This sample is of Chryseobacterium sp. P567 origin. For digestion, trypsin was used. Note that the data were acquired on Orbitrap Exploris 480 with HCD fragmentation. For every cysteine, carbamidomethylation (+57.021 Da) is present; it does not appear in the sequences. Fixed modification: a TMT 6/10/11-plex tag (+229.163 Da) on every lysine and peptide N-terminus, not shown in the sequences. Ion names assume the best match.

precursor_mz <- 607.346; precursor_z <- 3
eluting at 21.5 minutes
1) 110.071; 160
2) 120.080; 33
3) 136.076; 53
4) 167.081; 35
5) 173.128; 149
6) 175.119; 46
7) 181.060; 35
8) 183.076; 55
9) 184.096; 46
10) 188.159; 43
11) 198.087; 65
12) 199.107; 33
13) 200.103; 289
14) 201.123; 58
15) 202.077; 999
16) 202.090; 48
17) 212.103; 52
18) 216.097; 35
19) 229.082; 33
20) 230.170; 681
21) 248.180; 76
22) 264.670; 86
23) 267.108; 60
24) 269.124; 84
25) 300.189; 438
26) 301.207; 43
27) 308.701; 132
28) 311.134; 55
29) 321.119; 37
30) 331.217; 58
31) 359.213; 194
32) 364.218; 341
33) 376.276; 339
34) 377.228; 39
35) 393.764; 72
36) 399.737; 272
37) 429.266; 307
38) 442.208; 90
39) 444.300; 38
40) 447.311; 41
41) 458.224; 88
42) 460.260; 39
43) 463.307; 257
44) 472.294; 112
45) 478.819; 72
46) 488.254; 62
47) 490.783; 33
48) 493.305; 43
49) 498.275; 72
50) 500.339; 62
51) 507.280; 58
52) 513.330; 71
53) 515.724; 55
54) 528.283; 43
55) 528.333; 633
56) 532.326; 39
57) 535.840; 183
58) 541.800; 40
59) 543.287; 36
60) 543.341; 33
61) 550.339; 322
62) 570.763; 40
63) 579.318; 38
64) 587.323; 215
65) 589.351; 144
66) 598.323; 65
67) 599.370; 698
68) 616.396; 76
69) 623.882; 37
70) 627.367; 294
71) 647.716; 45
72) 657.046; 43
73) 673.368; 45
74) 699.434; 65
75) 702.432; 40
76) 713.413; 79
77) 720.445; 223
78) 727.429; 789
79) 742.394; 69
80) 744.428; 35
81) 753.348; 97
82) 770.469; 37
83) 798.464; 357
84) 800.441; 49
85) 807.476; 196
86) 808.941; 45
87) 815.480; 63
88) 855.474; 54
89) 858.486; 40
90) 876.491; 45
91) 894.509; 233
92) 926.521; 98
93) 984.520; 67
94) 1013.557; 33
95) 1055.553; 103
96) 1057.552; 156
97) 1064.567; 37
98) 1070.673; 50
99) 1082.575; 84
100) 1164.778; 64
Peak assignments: 376.276 y1 +K, 463.307 y2 +S, 550.339 y3 +S, 720.445 y5 +LG, 807.476 y6 +S, 894.509 y7 +S, 507.280 y13+++, 301.207 b1 +A, 429.266 b2 +Q, 528.333 b3 +V, 599.370 b4 +A, 727.429 b5 +Q, 798.464 b6 +A, 926.521 b7 +Q, 1013.557 b8 +S, 532.326 y3-H2O, 589.351 y4-H2O, 702.432 y5-H2O, 876.491 y7-H2O, 1082.575 b9-H2O, 500.339 a3, 699.434 a5, 770.469 a6, 230.170 intact tag
Shortlist:
1) AQVAQAQSSLGSSK (prob. 99%)
Monoisotopic mass: 1819.0205 Da